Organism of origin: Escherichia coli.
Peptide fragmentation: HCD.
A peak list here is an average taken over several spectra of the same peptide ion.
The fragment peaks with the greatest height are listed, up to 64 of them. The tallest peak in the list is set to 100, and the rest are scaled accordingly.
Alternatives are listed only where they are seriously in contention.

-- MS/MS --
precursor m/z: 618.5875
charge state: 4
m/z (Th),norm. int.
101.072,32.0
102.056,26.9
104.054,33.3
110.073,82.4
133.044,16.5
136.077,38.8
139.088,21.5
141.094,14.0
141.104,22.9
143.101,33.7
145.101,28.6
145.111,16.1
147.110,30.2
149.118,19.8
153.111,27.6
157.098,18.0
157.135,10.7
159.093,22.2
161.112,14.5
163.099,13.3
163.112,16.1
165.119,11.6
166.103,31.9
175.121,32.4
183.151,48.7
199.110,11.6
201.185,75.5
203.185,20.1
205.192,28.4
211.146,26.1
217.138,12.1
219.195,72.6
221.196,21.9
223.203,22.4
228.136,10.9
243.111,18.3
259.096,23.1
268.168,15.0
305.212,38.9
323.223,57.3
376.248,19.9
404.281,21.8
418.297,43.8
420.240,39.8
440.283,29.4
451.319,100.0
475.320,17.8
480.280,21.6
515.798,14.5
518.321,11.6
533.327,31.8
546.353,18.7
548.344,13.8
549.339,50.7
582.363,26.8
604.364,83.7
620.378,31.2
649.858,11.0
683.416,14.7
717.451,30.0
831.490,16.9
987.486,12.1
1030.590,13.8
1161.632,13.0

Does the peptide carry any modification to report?
Yes - an iTRAQ 8-plex tag on the N-terminus, carbamidomethylation on C14 and an iTRAQ 8-plex tag on K17.

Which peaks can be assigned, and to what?
451.319 -> y1; 582.363 -> y2; 683.416 -> y3; 987.486 -> y6; 420.240 -> b1; 533.327 -> b2; 604.364 -> b3; 717.451 -> b4; 831.490 -> b5; 1030.590 -> b7; 1161.632 -> b8; 268.168 -> internal PLG; 101.072 -> imm Q; 104.054 -> imm M; 133.044 -> imm C(cam); 305.212 -> tag ion

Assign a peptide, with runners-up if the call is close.
[+304.2054]-DLALNQAMIPLGSC[+57.0215]TMK[+304.2054], high, 99%

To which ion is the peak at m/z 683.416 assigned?
m/z 683.416 corresponds to y3, i.e. the last 3 residues (TMK), charge 1+.

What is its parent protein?
Glycine dehydrogenase (decarboxylating) (gcvP, P33195), residues 499 to 515.

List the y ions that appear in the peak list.
y1, y2, y3 and y6.